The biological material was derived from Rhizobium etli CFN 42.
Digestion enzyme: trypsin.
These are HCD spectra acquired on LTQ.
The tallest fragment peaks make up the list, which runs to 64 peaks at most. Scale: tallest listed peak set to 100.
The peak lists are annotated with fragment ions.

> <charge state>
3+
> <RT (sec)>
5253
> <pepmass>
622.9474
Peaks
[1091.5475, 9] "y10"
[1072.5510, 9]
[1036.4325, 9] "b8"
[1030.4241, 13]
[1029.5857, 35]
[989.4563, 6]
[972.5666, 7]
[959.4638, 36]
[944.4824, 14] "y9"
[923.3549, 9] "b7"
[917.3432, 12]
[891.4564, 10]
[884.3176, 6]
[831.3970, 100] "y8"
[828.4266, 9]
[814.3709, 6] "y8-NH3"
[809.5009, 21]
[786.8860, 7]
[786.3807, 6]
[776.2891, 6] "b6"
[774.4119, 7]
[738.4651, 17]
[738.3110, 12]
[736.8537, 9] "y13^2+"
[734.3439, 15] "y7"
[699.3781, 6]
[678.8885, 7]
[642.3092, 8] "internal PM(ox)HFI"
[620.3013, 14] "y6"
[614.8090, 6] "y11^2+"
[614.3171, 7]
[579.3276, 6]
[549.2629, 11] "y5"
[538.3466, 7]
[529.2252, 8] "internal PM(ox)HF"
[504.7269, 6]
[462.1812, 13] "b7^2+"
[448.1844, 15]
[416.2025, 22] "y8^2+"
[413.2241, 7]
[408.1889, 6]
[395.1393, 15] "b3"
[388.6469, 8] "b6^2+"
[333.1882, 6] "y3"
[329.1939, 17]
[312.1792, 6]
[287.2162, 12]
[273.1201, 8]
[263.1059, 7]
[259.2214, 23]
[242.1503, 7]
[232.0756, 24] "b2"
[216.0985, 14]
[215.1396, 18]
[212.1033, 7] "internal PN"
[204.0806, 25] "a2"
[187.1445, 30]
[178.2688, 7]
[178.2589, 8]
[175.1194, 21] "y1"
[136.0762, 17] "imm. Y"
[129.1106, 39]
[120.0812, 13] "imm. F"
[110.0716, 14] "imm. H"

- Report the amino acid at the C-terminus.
  Arginine (R).

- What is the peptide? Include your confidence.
  C(cam)AYPM(ox)HFIPNASETGR
Probability: 99%
Another precursor seems to contribute: SQGYASILLHR [z=2] - 216.0985 = b2; 273.1201 = b3; 312.1792 = y2; 538.3466 = y4; 738.4651 = y6; 809.5009 = y7; 972.5666 = y8; 1029.5857 = y9